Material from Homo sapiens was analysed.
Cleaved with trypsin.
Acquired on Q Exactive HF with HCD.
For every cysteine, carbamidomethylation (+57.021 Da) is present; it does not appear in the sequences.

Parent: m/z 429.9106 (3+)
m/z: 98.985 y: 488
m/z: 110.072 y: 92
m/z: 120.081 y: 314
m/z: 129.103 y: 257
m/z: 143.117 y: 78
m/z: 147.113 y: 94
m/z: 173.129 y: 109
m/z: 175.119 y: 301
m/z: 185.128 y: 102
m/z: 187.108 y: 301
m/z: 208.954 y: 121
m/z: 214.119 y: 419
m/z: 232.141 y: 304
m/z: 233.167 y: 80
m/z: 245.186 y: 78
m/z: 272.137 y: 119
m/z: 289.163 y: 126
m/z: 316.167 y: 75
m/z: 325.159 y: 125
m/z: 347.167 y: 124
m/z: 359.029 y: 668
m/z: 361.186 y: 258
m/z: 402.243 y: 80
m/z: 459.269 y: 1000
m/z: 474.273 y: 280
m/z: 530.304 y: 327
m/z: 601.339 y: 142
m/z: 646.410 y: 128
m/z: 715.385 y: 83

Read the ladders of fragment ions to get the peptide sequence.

The 3+ precursor at m/z 429.9106 corresponds to a neutral mass of 1286.710 Da.

Beginning at water plus a proton (19.018), read the y ions from the C-terminus:
y1 175.119: +156.101 = R
y2 289.163: +114.044 = N
y3 402.243: +113.080 = L/I
y4 459.269: +57.026 = G
y5 530.304: +71.035 = A
y6 601.339: +71.035 = A
y7 715.385: +114.046 = N
Step from the last y ion to MH+: 572.33 = residues not identified by this step

b ladder, starting at 1.007 for a proton, read from the N-terminus:
b2 214.119: +213.112 = a gap consistent with G + R, or N + V
b3 361.186: +147.067 = F
b4 474.273: +113.087 = L/I

Between the cleavages of b 474.273 and y 715.385, by the precursor mass: 99.07 = V

Partial sequence: [gap 213.112]FLVNAAGLNR. Each L may be isoleucine.

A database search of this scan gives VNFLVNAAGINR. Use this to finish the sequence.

Gap 213.112 -> VN (213.111)
Total: 1286.710 Da calculated, 1286.710 Da from the precursor.

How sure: 0.99
Peak assignments:
459.269: y4
214.119: b2
530.304: y5
120.081: Imm-F
175.119: y1
474.273: b4
361.186: b3
601.339: y6
289.163: y2
272.137: y2-NH3
715.385: y7
402.243: y3